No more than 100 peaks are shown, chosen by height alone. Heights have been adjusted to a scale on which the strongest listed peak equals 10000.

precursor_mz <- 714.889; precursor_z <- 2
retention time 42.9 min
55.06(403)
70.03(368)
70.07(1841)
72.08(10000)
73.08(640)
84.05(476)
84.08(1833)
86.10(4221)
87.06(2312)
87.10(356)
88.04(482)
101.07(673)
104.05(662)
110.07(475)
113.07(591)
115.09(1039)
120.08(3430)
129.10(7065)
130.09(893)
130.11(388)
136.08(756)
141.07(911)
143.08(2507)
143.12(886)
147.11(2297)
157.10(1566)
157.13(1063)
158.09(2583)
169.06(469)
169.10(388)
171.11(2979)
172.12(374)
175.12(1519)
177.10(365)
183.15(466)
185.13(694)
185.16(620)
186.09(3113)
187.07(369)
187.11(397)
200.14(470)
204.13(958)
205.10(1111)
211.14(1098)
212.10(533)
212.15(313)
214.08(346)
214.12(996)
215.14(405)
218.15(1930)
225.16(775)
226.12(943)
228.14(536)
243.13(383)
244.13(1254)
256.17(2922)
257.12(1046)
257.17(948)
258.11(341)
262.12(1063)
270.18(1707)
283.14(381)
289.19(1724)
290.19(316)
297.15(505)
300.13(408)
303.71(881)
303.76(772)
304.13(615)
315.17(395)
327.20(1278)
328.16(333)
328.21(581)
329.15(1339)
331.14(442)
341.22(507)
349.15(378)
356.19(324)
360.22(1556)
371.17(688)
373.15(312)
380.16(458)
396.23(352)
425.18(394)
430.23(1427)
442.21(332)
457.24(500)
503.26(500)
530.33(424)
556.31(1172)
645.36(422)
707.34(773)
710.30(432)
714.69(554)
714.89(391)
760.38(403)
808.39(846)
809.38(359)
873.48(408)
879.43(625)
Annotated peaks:
147.11 y1 +K
218.15 y2 +A
289.19 y3 +A
360.22 y4 +A
530.33 y6 +AV
645.36 y7 +D
760.38 y8 +D
873.48 y9 +I
143.08 b2 +AA
214.12 b3 +A
329.15 b4 +D
457.24 b5 +K
556.31 b6 +V
129.10 y1-H2O
130.09 y1-NH3
200.14 y2-H2O
115.09 a2
714.89 parent++
258.11 int. AAD
315.17 int. ADK
72.08 imm(V)
84.08 imm(K-NH3)
86.10 imm(L/I)
88.04 imm(D)
73.08 imm(V) isotope
87.10 imm(L/I) isotope
130.11 y1-H2O isotope
290.19 y3 isotope
Possible sequences:
1. AAADKVIDDAVAAAK - 0.99
PTMs: none | Matched intensity: 42% | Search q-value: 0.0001 | From protein: Exopolysaccharide export protein/domain GumC/Wzc1 (GumC) (R53137_KAKDMLNK_00104, A0ABN9YNG7) | Residues: 3033-3047 | Taxon: Fructobacillus tropaeoli | Stretches of unproven order: A10-V11

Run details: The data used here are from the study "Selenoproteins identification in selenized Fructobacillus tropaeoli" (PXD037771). Taxon: Fructobacillus tropaeoli. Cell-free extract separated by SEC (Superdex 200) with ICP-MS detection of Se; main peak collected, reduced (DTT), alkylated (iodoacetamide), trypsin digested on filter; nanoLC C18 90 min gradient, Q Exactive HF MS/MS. Peptides were generated by digestion with trypsin. Note that the data were acquired on Q Exactive HF with HCD fragmentation.